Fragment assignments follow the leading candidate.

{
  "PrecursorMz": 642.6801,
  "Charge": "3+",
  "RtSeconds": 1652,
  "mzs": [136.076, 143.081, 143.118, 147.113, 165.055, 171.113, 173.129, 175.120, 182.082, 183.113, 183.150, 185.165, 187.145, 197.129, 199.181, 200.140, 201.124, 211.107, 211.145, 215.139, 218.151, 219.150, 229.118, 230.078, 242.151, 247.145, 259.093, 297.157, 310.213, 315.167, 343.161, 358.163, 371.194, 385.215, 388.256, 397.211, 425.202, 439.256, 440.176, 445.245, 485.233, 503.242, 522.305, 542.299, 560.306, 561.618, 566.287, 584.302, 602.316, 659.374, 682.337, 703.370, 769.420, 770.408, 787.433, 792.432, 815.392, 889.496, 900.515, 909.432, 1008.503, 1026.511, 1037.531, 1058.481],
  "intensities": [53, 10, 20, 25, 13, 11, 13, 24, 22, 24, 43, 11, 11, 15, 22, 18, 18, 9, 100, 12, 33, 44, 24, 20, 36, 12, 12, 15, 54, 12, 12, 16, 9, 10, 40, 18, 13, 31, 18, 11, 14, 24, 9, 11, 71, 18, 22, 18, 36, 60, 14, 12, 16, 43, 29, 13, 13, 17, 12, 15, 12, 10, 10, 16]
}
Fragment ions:
y(1) +K: 147.113
y(2) +A: 218.151
y(4) +GI: 388.256
y(6) +GD: 560.306
y(7) +V: 659.374
y(8) +Q: 787.433
y(9) +I: 900.515
b(2) +(-17.03)-QV: 211.107
b(4) +DV: 425.202
b(6) +KE: 682.337
b(10): 1026.511
y(2)-H2O: 200.140
y(2)-NH3: 201.124
y(6)-H2O: 542.299
y(8)-H2O: 769.420
y(8)-NH3: 770.408
y(8)-H2O++: 385.215
y(16)-NH3++: 792.432
b(9)-H2O: 909.432
b(10)-H2O: 1008.503
b(14)-H2O++: 703.370
a(2): 183.113
a(4): 397.211
int GDG: 230.078
int GIA: 242.151
int GDGI: 343.161
Peptide: (-17.03)-QVDVKETGSVIQVGDGIAK (prob. 99%)
Theoretical neutral mass: 1925.0106 Da; Mass error: +4.1 ppm; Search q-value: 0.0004; Source protein: ATP synthase subunit alpha (atpA, A0A0K2G725); Species: Nitrospira moscoviensis; Order not shown by the fragments: Q1-V2, D3-V4, K5-E6, T7-V10, G14-D15, G16-I17

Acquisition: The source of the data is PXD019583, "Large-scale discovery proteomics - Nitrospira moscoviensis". Sample organism: Nitrospira moscoviensis. Experimental condition: strain: M-1; genome: NZ_CP011801.1; material: cells; medium: NOB mineral salts medium with nitrite; setting: membrane bioreactor, steady state; extract: membrane protein fraction (DDM solubilised). Enzyme used for proteolysis: trypsin. The experiment used Q Exactive as its mass spectrometer.